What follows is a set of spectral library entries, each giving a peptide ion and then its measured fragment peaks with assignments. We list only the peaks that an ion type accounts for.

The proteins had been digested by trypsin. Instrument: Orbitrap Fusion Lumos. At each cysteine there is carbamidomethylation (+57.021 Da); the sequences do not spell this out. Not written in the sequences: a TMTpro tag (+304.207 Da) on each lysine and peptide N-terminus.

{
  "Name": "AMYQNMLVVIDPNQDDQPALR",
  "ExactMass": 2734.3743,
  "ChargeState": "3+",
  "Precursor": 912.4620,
  "ms2": {"136.075": [8, "Imm-Y"], "175.118": [7, "y1"], "185.164": [3, "internal LV-CO"], "212.102": [4, "internal PN"], "213.159": [4, "internal LV"], "218.095": [2, "internal NM-CO"], "243.108": [9, "internal QN"], "246.090": [2, "internal NM"], "288.202": [2, "y2"], "292.128": [5, "internal YQ"], "328.185": [3, "internal VID"], "340.161": [3, "internal PNQ"], "359.174": [2, "internal NML"], "359.239": [2, "y3"], "376.250": [10, "b1"], "406.170": [6, "internal YQN"], "439.264": [4, "y4-NH3"], "456.291": [25, "y4"], "507.290": [49, "b2"], "577.282": [13, "y10++"], "584.350": [36, "y5"], "642.358": [3, "a3"], "670.353": [35, "b3"], "698.271": [3, "internal PNQDDQ"], "699.377": [15, "y6"], "770.420": [2, "a4"], "798.411": [38, "b4"], "814.402": [9, "y7"], "925.434": [3, "y8-NH3"], "942.460": [7, "y8"], "1015.499": [5, "a6"], "1039.468": [3, "y9-NH3"], "1043.494": [38, "b6"], "1056.502": [9, "y9"], "1128.580": [2, "a7"], "1136.530": [6, "y10-NH3"], "1139.553": [2, "b7-NH3"], "1153.556": [100, "y10"], "1156.578": [19, "b7"], "1250.568": [2, "y11-H2O"], "1251.558": [3, "y11-NH3"], "1255.645": [10, "b8"], "1268.583": [26, "y11"], "1354.715": [4, "b9"], "1381.667": [16, "y12"], "1480.733": [11, "y13"], "1481.737": [11, "y13 13C"], "1579.803": [6, "y14"]}
}
How sure: confident, 99%

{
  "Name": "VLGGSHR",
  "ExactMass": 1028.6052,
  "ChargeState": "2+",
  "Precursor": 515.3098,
  "ms2": {"175.119": [100, "y1"], "295.151": [13, "y2-NH3"], "305.215": [40, "whole tag"], "312.177": [10, "y2"], "376.286": [11, "a1"], "382.187": [6, "y3-NH3"], "404.283": [35, "b1"], "496.226": [17, "y5-NH3"], "506.300": [28, "prec-H2O++"], "506.798": [41, "prec-NH3++"], "513.254": [20, "y5"], "609.311": [17, "y6-NH3"], "626.337": [32, "y6"], "631.411": [16, "b4"], "690.447": [10, "a5"], "700.433": [9, "b5-H2O"], "718.442": [32, "b5"]}
}
How sure: probable, 95%

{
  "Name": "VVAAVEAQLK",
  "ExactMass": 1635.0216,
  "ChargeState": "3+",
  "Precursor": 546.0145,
  "ms2": {"200.103": [6, "internal AQ"], "201.123": [1, "internal VE-CO"], "229.118": [5, "internal VE"], "300.155": [2, "internal AVE"], "305.214": [5, "whole tag"], "376.288": [4, "a1"], "404.282": [15, "b1"], "434.294": [1, "y1-NH3"], "451.319": [67, "y1"], "503.350": [17, "b2"], "564.403": [41, "y2"], "574.387": [41, "b3"], "617.429": [3, "a4"], "645.424": [100, "b4"], "674.448": [2, "y3-H2O"], "675.434": [9, "y3-NH3"], "692.461": [11, "y3"], "716.496": [2, "a5"], "744.492": [33, "b5"], "746.474": [2, "y4-NH3"], "763.498": [7, "y4"], "873.534": [14, "b6"], "875.517": [2, "y5-NH3"], "892.548": [2, "y5"], "944.572": [6, "b7"]}
}
How sure: confident, 99%

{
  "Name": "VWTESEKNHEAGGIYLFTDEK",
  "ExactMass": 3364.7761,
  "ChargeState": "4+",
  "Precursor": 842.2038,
  "ms2": {"120.081": [8, "Imm-F"], "136.075": [5, "Imm-Y"], "305.215": [12, "whole tag"], "404.282": [10, "b1"], "451.320": [31, "y1"], "562.350": [8, "y2-H2O"], "573.980": [13, "b9+++"], "574.316": [17, "b9+++ 13C"], "580.362": [32, "y2"], "616.997": [36, "b10+++"], "678.688": [52, "b13+++"], "679.023": [100, "b13+++ 13C"], "695.390": [33, "y3"], "716.383": [29, "b14+++"], "716.718": [61, "b14+++ 13C"], "791.938": [19, "b8++"], "796.436": [41, "y4"], "820.455": [8, "b4"], "924.995": [15, "b10++"], "943.505": [31, "y5"], "980.509": [6, "b12-NH3++"], "1017.533": [8, "b13++"], "1018.031": [11, "b13++ 13C"], "1056.586": [7, "y6"], "1057.592": [8, "y6 13C"], "1165.639": [8, "y15++"]}
}
How sure: confident, 99%